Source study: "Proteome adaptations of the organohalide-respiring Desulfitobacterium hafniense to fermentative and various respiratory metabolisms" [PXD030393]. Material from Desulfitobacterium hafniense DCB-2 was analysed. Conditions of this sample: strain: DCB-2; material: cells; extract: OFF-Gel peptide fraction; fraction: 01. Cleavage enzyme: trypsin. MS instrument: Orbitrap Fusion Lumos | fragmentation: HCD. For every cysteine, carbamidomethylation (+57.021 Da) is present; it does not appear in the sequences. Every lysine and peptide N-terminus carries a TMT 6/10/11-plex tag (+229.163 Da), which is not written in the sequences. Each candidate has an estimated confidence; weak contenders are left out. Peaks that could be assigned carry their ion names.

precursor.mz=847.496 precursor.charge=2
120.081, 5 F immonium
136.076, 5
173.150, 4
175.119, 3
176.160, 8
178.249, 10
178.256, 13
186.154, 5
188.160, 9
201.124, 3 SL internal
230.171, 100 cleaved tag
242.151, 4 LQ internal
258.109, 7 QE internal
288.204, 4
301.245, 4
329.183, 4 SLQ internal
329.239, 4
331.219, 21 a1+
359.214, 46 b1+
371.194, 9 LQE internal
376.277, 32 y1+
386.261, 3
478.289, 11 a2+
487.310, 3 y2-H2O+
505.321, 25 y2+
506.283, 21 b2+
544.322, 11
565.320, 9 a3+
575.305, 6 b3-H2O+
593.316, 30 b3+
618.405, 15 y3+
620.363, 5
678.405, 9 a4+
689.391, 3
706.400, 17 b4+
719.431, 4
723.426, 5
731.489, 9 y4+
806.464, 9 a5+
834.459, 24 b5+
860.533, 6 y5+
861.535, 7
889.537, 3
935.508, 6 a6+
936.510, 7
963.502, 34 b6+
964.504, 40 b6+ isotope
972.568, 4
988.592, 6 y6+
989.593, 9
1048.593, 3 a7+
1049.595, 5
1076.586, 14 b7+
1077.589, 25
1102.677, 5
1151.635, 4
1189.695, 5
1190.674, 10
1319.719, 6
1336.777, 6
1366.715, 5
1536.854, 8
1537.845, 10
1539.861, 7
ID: EFSLQELIEK
Confidence in the match: very high
Alternatives: nothing close
Molecular formula: C72[13C]8H130N14[15N]2O23
Backbone bonds with an ion: 9 of 9
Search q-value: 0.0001
Protein match: Uncharacterized protein (Dhaf_3062, B8G024)
Position in protein: 237-246
Stretches of unproven order: none